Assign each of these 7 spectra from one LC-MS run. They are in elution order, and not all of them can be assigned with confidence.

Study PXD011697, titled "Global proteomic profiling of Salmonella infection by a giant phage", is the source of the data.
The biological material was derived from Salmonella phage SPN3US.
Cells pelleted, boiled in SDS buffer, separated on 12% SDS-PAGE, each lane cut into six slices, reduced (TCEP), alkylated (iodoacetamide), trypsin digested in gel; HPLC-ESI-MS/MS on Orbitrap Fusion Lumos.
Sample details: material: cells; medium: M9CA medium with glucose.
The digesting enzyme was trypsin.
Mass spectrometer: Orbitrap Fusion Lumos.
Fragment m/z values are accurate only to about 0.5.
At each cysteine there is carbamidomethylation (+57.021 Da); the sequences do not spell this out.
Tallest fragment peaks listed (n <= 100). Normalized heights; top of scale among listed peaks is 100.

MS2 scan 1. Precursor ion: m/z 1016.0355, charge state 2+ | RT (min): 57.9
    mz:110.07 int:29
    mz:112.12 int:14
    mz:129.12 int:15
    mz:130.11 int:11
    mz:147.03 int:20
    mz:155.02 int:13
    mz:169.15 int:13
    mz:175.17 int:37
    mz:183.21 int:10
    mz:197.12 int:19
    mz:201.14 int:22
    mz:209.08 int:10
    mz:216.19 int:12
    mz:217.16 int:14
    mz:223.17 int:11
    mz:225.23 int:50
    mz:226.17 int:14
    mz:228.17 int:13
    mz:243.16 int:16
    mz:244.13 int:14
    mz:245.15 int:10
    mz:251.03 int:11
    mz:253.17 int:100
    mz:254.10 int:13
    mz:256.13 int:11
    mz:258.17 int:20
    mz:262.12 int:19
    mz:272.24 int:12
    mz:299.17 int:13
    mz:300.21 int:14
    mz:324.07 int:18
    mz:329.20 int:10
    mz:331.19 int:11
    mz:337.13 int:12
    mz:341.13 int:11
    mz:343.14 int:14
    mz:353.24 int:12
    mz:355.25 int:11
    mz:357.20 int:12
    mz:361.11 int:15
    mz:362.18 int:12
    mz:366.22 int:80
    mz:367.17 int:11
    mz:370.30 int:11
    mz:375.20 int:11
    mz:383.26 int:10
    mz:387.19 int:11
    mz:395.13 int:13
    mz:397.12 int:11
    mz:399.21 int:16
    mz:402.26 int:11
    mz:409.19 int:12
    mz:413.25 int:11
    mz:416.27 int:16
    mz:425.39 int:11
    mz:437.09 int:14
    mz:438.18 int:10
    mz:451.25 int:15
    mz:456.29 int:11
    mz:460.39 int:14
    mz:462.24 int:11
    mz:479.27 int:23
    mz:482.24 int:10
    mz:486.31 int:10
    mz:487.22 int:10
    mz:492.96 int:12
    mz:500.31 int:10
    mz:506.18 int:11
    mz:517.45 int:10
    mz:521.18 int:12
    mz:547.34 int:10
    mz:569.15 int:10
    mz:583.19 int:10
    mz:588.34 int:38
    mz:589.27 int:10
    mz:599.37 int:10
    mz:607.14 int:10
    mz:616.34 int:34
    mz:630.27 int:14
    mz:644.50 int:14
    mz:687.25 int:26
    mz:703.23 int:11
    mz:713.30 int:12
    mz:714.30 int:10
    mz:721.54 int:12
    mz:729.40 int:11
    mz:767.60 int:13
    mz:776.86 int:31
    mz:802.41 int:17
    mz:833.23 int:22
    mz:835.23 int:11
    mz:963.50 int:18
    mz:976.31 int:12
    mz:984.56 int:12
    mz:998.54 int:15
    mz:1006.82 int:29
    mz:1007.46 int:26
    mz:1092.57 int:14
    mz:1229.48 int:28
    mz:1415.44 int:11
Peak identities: [(175.17, "y1"), (375.20, "y3"), (462.24, "y4"), (835.23, "y8"), (963.50, "y9"), (482.24, "y9++"), (1092.57, "y10"), (1229.48, "y11"), (1415.44, "y13"), (776.86, "y14++"), (253.17, "b2"), (366.22, "b3"), (479.27, "b4"), (616.34, "b5"), (687.25, "b6"), (802.41, "b7"), (256.13, "y2-H2O"), (357.20, "y3-H2O"), (112.12, "a1"), (225.23, "a2"), (451.25, "a4"), (588.34, "a5"), (110.07, "imm H"), (367.17, "b3 isotope")]
Proposed sequence: [+26.0157]-ILILHADHEQNASTSTVR [fairly high]

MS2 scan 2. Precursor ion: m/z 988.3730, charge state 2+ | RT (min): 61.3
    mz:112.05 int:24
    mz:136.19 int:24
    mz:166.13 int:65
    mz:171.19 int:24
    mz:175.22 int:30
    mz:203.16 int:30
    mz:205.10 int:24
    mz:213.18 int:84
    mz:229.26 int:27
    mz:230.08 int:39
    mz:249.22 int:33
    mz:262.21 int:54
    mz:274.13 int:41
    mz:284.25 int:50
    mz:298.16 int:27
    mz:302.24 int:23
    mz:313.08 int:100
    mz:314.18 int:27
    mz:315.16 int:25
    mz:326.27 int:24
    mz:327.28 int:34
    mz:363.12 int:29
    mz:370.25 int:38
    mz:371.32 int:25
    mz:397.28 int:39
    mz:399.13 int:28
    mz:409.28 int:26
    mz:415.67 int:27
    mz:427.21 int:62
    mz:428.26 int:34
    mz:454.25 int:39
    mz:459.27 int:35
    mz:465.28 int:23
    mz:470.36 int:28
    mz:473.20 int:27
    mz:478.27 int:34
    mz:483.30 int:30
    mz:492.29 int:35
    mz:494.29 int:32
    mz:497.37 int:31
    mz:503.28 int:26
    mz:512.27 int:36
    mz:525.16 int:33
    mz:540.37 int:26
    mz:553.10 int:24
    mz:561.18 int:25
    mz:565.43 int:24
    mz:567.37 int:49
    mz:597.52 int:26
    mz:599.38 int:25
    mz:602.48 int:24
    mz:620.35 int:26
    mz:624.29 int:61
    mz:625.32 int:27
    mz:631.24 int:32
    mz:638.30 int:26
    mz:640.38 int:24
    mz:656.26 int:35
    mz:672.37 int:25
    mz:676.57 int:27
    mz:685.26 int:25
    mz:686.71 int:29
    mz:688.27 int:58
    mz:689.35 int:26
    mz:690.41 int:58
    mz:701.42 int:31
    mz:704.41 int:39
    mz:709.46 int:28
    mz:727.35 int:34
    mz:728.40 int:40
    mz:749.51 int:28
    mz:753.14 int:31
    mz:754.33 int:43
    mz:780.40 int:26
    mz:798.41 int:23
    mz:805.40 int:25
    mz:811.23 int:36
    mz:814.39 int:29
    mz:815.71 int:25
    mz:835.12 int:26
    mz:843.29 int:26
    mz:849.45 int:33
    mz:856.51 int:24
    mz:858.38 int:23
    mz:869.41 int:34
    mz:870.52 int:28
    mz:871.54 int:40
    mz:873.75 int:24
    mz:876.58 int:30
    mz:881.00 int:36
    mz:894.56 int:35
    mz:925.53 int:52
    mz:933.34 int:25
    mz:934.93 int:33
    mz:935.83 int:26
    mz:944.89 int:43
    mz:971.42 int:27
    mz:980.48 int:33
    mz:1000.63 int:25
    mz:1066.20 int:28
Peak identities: [(313.08, "y2"), (370.25, "y3"), (427.21, "y4"), (631.24, "y6"), (688.27, "y7"), (933.34, "y10"), (203.16, "b2"), (274.13, "b3"), (599.38, "b6"), (656.26, "b7"), (727.35, "b8"), (798.41, "b9"), (858.38, "y9-H2O"), (638.30, "b7-H2O"), (709.46, "b8-H2O"), (780.40, "b9-H2O"), (175.22, "a2"), (689.35, "y7 isotope")]
Proposed sequence: SDAPDLGAAGGMGGMGGM[+15.9949]GGM[+31.9898]M [medium]; else SDAPDLGAAGGMGGMGGM[+15.9949]GGMM[+31.9898] [very low]
Localization is not certain.

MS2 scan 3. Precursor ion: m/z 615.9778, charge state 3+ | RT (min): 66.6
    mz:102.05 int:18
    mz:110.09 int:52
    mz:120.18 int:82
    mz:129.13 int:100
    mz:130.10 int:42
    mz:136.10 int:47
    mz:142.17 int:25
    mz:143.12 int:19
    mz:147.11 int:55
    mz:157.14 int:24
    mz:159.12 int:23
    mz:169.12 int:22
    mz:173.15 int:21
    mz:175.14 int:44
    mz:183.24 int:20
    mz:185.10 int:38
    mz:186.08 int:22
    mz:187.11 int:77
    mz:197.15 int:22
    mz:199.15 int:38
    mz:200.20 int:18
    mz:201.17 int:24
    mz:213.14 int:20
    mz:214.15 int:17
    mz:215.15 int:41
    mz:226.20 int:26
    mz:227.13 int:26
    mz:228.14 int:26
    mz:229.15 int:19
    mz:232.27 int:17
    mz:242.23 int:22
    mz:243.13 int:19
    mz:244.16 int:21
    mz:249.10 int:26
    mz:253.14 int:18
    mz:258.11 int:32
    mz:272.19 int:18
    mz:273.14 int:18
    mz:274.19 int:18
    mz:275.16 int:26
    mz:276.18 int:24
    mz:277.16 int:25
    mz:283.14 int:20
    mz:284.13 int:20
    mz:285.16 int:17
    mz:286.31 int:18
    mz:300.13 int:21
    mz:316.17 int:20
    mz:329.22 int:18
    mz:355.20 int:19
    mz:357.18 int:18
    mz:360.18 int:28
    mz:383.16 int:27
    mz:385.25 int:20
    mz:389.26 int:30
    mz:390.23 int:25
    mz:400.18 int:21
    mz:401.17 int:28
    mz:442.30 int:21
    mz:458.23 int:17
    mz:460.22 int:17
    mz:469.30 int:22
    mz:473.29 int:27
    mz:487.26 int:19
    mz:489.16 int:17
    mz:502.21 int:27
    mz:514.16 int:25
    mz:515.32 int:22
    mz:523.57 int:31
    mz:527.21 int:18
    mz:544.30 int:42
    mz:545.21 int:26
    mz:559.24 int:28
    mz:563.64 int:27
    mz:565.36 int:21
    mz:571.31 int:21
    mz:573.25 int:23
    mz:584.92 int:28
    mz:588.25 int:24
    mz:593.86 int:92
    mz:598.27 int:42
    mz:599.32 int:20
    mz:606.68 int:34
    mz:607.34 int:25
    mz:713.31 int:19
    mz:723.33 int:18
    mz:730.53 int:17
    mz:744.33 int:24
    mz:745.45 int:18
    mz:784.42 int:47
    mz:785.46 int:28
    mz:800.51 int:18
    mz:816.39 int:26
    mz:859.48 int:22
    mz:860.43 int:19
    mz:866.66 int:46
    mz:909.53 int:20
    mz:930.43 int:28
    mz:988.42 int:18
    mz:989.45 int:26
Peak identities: [(147.11, "y1"), (389.26, "y3"), (502.21, "y4"), (573.25, "y5"), (784.42, "y7"), (730.53, "y12++"), (544.30, "y14+++"), (866.66, "y15++"), (215.15, "b2"), (272.19, "b3"), (129.13, "y1-H2O"), (197.15, "b2-H2O"), (187.11, "a2"), (244.16, "a3"), (110.09, "imm H"), (120.18, "imm F")]
Proposed sequence: ITGNFEFHDPNALLEK at M+1 [fairly high]; else ITGN[+0.9840]FEFHDPNALLEK [very low]
A deamidated peptide is hard to tell from a heavier isotope of the unmodified one.

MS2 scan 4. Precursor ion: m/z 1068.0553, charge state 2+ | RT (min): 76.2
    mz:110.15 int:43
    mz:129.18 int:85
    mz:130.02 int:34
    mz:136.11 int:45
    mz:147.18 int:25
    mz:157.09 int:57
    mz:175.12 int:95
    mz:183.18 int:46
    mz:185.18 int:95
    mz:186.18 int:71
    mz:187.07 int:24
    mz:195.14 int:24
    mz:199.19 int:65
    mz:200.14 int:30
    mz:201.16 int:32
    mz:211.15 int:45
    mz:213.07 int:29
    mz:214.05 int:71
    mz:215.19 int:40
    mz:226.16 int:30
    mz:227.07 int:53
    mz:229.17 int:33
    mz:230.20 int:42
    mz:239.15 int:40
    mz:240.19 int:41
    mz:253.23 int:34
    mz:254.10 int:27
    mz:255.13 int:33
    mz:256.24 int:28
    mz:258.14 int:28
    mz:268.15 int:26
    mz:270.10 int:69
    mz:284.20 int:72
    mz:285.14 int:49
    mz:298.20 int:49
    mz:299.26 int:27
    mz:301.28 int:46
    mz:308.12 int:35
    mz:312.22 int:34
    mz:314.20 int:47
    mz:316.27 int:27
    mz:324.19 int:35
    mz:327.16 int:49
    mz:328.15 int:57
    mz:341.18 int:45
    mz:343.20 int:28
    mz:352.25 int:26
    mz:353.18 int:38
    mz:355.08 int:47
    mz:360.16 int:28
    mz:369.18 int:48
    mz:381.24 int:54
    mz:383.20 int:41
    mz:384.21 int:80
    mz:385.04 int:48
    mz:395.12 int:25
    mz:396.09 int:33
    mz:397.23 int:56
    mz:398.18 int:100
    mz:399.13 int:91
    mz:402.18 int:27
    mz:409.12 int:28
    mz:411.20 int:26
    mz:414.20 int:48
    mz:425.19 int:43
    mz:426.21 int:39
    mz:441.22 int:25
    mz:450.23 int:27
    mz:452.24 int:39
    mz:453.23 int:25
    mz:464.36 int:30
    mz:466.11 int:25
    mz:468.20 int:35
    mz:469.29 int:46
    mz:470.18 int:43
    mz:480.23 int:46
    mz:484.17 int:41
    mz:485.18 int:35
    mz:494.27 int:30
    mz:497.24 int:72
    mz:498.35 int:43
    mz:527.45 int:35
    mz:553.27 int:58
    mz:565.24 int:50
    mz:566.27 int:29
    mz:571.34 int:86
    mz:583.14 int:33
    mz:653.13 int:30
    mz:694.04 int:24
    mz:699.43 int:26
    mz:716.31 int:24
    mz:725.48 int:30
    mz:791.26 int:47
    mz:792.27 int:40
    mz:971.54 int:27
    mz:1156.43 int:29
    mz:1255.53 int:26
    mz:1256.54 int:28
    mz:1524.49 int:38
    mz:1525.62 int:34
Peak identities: [(175.12, "y1"), (402.18, "y3"), (565.24, "y4"), (791.26, "y6"), (1156.43, "y9"), (1255.53, "y10"), (1524.49, "y13"), (185.18, "b2"), (284.20, "b3"), (384.21, "y3-H2O"), (381.24, "b4-H2O"), (480.23, "b5-H2O"), (157.09, "a2 or y1-H2O"), (136.11, "imm Y"), (1525.62, "y13 isotope")]
Proposed sequence: LAVN[+0.9840]VIPGDVTTYPEYVQR [medium]

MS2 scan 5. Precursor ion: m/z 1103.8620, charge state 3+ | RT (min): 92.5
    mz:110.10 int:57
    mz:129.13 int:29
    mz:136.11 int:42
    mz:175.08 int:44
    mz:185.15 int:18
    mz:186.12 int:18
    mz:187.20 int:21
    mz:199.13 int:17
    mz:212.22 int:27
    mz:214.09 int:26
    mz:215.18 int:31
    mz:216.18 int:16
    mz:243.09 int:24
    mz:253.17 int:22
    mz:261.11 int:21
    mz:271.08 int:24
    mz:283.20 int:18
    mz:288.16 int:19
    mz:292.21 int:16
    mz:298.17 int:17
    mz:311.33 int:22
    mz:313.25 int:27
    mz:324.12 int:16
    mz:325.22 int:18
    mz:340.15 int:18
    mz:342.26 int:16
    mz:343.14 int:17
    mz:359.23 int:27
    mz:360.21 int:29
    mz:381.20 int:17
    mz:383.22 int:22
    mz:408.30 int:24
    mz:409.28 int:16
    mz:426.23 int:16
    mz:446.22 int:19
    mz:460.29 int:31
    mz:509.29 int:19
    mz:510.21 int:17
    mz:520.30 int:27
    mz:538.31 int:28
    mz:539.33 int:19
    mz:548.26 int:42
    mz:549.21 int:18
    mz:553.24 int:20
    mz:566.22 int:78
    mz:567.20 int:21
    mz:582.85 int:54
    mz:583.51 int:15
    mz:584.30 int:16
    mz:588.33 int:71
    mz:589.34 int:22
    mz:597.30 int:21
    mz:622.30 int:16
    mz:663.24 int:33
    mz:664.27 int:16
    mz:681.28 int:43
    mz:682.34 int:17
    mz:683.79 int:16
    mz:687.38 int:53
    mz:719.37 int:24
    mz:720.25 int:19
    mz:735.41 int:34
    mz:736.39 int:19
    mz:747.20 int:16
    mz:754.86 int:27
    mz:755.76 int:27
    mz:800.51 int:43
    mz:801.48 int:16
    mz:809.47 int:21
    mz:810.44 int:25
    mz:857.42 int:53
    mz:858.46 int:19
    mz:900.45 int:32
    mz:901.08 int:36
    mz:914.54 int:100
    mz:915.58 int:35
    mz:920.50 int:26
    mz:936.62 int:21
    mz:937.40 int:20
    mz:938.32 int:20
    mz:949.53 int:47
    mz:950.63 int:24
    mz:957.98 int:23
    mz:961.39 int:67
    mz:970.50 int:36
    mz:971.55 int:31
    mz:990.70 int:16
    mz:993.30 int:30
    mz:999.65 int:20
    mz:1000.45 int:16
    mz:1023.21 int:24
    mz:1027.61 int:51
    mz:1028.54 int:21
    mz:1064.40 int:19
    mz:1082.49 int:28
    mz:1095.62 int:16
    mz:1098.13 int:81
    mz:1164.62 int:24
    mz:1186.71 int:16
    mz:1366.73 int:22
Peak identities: [(175.08, "y1"), (288.16, "y2"), (359.23, "y3"), (460.29, "y4"), (588.33, "y5"), (687.38, "y6"), (800.51, "y7"), (914.54, "y8"), (1027.61, "y9"), (1164.62, "y10"), (582.85, "y10++"), (1366.73, "y12"), (719.37, "y13++"), (754.86, "y14++"), (900.45, "y16++"), (957.98, "y17++"), (1186.71, "y22++"), (961.39, "y27+++"), (243.09, "b2"), (566.22, "b5"), (681.28, "b6"), (938.32, "b9"), (1082.49, "b11"), (755.76, "b15++"), (548.26, "b5-H2O"), (215.18, "a2"), (663.24, "b6-H2O or b13++"), (1064.40, "b11-H2O or b21-H2O++"), (1098.13, "precursor-H2O+++"), (110.10, "imm H"), (136.11, "imm Y"), (549.21, "b5-H2O isotope"), (567.20, "b5 isotope"), (589.34, "y5 isotope"), (682.34, "b6 isotope"), (801.48, "y7 isotope"), (915.58, "y8 isotope"), (1028.54, "y9 isotope")]
Proposed sequence: ELGEHN[+0.9840]GAEGSLEADYQAASDHLNLVQTALR [fairly high]

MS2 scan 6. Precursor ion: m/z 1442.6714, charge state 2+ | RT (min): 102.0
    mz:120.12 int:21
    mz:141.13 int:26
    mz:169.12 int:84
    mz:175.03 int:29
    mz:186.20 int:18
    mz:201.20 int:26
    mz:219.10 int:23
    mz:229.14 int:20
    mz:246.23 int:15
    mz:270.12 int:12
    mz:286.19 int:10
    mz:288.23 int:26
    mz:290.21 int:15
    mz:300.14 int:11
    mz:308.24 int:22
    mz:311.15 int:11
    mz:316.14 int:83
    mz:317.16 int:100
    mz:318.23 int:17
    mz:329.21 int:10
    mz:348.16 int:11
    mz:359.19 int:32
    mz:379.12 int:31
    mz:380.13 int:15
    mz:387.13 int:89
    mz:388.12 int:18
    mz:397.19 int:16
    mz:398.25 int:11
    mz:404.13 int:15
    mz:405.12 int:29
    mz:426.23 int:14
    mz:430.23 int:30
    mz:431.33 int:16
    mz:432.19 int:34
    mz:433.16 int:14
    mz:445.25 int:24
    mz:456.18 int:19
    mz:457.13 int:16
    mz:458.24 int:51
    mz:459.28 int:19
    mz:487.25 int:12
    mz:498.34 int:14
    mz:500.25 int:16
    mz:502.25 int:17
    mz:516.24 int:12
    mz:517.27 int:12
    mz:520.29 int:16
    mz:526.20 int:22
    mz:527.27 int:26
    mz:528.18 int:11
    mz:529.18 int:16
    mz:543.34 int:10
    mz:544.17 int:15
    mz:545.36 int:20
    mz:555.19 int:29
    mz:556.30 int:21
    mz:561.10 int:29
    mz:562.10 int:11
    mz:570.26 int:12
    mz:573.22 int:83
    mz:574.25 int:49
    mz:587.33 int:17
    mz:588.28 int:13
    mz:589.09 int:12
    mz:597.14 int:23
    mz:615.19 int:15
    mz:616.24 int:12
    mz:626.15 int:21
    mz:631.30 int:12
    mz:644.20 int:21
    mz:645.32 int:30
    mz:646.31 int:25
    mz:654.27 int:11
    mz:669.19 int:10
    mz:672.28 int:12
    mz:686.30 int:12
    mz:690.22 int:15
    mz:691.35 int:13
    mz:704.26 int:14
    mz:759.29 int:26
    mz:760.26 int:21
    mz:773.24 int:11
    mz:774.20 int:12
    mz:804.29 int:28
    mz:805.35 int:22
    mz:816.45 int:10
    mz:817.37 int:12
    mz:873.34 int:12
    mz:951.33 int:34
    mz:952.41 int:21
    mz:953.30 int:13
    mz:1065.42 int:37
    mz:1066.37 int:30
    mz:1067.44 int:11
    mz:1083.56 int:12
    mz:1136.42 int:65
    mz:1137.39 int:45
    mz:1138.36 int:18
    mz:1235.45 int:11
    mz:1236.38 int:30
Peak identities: [(175.03, "y1"), (246.23, "y2"), (317.16, "y3"), (432.19, "y4"), (561.10, "y5"), (690.22, "y6"), (804.29, "y7"), (951.33, "y8"), (1065.42, "y9"), (1136.42, "y10"), (1235.45, "y11"), (229.14, "b2"), (397.19, "b4"), (544.17, "b5"), (615.19, "b6"), (686.30, "b7"), (300.14, "y3-NH3"), (672.28, "y6-H2O"), (379.12, "b4-H2O"), (526.20, "b5-H2O"), (516.24, "a5"), (587.33, "a6"), (120.12, "imm F"), (562.10, "y5 isotope"), (952.41, "y8 isotope"), (1066.37, "y9 isotope"), (1137.39, "y10 isotope")]
Proposed sequence: EVPAFAADAN[+0.9840]GYLDTLVANFNEEDAAR [medium]; else EVPAFAADANGYLDTLVANFN[+0.9840]EEDAAR [very low]
Localization is not certain.

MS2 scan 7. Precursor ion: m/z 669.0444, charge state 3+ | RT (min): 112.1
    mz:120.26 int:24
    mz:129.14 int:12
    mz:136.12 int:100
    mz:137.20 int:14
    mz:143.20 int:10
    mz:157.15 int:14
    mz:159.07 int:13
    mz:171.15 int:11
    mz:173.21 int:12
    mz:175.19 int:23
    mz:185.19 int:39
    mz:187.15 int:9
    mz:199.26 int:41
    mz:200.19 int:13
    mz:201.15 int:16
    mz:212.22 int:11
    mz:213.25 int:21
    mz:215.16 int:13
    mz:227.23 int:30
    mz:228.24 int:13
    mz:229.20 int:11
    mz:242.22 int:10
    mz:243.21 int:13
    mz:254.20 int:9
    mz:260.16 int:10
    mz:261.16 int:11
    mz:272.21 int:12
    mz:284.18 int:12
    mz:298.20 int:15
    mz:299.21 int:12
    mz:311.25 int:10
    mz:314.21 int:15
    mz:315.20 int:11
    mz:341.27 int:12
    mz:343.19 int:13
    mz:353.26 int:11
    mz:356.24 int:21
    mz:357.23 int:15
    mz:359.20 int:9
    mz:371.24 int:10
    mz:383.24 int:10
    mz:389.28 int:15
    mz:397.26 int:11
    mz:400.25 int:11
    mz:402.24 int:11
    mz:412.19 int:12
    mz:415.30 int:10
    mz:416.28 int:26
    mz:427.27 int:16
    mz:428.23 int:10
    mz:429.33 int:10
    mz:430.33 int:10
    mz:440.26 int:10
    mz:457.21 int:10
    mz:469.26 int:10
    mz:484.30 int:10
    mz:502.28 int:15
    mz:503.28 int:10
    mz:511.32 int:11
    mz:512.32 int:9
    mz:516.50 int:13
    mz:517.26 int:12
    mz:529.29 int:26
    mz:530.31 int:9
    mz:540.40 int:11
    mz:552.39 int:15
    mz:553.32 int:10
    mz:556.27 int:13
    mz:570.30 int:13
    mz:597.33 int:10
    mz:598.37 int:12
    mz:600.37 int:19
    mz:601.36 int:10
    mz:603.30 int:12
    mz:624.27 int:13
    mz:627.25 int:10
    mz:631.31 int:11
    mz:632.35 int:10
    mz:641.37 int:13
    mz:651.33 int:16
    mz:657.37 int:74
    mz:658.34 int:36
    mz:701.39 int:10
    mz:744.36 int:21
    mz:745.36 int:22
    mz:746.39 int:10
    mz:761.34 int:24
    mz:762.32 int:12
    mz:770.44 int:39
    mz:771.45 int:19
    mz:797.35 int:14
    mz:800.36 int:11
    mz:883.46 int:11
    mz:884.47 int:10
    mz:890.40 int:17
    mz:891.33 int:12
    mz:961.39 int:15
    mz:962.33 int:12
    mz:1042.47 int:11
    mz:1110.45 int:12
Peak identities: [(175.19, "y1"), (359.20, "y3"), (416.28, "y4"), (529.29, "y5"), (600.37, "y6"), (657.37, "y7"), (770.44, "y8"), (883.46, "y9"), (284.18, "b3"), (800.36, "b9"), (511.32, "y5-H2O"), (185.19, "a2"), (341.27, "b4 or y3-H2O"), (136.12, "imm Y"), (530.31, "y5 isotope"), (601.36, "y6 isotope"), (658.34, "y7 isotope"), (771.45, "y8 isotope")]
Proposed sequence: VIAGTGSDVYSAIIGAIGALR at M+1 [high]